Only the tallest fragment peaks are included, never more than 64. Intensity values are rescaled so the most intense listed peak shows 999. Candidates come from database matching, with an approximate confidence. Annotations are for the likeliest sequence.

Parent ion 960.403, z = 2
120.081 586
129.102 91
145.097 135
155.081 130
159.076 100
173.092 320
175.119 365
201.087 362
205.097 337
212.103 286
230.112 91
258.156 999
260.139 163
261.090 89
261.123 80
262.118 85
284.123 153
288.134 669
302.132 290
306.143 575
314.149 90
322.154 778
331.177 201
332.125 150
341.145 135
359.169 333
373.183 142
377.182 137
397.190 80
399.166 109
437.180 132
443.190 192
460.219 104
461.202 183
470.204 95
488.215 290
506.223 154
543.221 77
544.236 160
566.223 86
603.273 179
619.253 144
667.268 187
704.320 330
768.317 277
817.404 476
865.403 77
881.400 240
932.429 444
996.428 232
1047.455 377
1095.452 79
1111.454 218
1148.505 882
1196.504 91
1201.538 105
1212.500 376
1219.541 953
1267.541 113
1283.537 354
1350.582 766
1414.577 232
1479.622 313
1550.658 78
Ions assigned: 175.119 is y1 +R, 322.154 is y2 +M[+15.9949], 437.180 is y3 +D, 566.223 is y4 +E, 667.268 is y5 +T, 768.317 is y6 +T, 881.400 is y7 +L, 996.428 is y8 +D, 1111.454 is y9 +D, 1212.500 is y10 +T, 1283.537 is y11 +A, 1414.577 is y12 +M, 205.097 is b2 +FG, 306.143 is b3 +T, 377.182 is b4 +A, 506.223 is b5 +E, 258.156 is y2-CH4SO, 373.183 is y3-CH4SO, 603.273 is y5-CH4SO, 704.320 is y6-CH4SO, 817.404 is y7-CH4SO, 932.429 is y8-CH4SO, 1047.455 is y9-CH4SO, 1148.505 is y10-CH4SO, 1219.541 is y11-CH4SO, 1350.582 is y12-CH4SO, 1479.622 is y13-CH4SO, 1550.658 is y14-CH4SO, 288.134 is b3-H2O, 359.169 is b4-H2O, 488.215 is b5-H2O, 619.253 is b6-H2O, 212.103 is internal GTA-H2O, 230.112 is internal GTA, 284.123 is internal TAE-H2O, 302.132 is internal TAE, 332.125 is internal AEM, 120.081 is immonium F
Proposed peptide: FGTAEMATDDLTTEDM[+15.9949]R
Assignment confidence: 99%
Also possible: -
Formula: C77H122N20O33S2 | Monoisotopic mass: 1918.7925 Da | Cleavages seen: 15 of 16 | Protein: DNA replication licensing factor MCM6 (LOC118270792, A0A2H1VSP1) | Protein positions: 309-325 | Organism: Spodoptera frugiperda | Observed mass: 1918.791 Da | Residues the ladder does not order: F1-G2

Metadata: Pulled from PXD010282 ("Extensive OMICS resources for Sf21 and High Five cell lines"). The study's record names Spodoptera frugiperda and Trichoplusia ni. Protease used: trypsin. Where isotope peaks gave a fragment's charge, it was converted to its singly charged m/z.